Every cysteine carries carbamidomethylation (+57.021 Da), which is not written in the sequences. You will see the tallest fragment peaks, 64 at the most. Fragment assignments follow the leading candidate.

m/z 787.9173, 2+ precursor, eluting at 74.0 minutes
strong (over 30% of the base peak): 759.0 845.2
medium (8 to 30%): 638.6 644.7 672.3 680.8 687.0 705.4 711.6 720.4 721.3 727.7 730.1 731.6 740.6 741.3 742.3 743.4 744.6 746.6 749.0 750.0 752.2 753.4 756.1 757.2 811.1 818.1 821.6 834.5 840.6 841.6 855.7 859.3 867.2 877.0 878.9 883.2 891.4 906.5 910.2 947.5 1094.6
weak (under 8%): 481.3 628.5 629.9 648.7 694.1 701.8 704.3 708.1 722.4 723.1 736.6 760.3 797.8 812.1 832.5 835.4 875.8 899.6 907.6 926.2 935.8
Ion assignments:
ion	m/z
y7	834.5
y8 +L	947.5
y9 +F	1094.6
b4	481.3
b6 +FL	741.3
y6-17	704.3
y7 M+1	835.4
Putative peptide: DVHEFLLTKDMVK
Est. probability: 0.90
Molecular formula: C71H115N17O21S
Calculated monoisotopic mass: 1573.8174 Da
Precursor mass error: +1.7 ppm
Cleavages seen: 3 of 12
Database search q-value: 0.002
Protein: Glycerol-3-phosphate dehydrogenase [NAD(+)] 1 (gpd1, P21696)
Position in protein: 332-344
Stretches of unproven order: D1-E4, L7-K13

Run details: This one is from Schizosaccharomyces pombe OY26. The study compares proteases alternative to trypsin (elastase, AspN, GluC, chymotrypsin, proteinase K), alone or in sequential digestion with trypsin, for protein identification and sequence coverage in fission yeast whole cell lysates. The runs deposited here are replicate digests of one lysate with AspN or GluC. The sample: strain: oy26; material: whole cell lysate; extract: in-gel digest with AspN. For digestion, Asp-N was used. Instrument: LTQ Orbitrap Elite (fragmentation by CID). Fragment m/z values are accurate only to about 0.5.